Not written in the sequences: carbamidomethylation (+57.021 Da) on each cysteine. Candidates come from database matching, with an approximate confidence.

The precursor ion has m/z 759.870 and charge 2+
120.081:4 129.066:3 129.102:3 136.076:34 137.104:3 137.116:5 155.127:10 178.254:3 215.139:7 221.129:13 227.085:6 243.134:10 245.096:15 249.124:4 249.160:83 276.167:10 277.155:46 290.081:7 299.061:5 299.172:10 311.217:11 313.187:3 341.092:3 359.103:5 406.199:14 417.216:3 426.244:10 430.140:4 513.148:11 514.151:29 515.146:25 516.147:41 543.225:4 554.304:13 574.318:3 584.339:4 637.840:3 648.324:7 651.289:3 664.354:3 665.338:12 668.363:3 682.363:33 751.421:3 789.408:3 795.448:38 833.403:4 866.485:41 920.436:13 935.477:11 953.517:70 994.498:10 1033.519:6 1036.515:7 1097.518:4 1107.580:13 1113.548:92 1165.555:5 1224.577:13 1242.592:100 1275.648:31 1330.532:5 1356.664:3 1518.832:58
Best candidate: YLECSALQQDGVK[Label:13C(6)15N(2)] - 0.99
Mods: a heavy SILAC label on K13; Monoisotopic mass: 1517.7275 Da; Intensity explained: 62%; Cleavages seen: 10 of 12; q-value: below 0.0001; Protein match: Rho-related GTP-binding protein RhoG (RHOG, P84095); Species: Homo sapiens; Precursor neutral mass: 1517.725 Da; Order not fixed by the main ion series: Y1-L2, G11-V12
Fragment matches: 1242.592: y11, 1113.548: y10, 249.160: a2, 953.517: y9, 277.155: b2, 866.485: y8, 795.448: y7, 136.076: imm. Y, 682.363: y6, 406.199: b3, 1224.577: y11-H2O, 554.304: y5, 665.338: y6-NH3, 311.217: y3, 243.134: internal LE, 426.244: y4, 155.127: y1, 290.081: internal EC, 215.139: internal LE-CO, 137.116: y1-H2O, 664.354: y6-H2O, 313.187: internal ALQ

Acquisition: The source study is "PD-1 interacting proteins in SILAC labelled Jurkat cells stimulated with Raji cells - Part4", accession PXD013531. Sample organism: Homo sapiens. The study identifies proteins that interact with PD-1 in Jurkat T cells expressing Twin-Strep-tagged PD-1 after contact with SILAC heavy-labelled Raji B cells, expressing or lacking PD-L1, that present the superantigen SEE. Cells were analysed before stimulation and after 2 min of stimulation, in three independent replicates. Conditions of this sample: strain: Jurkat T cells with heavy-labelled Raji B cells; material: PD-1-OST affinity-purified complexes from cell lysate; extract: Strep-Tactin affinity purification. Proteolysis: trypsin. The measurements were made on Orbitrap Fusion Lumos. Where isotope peaks gave a fragment's charge, it was converted to its singly charged m/z.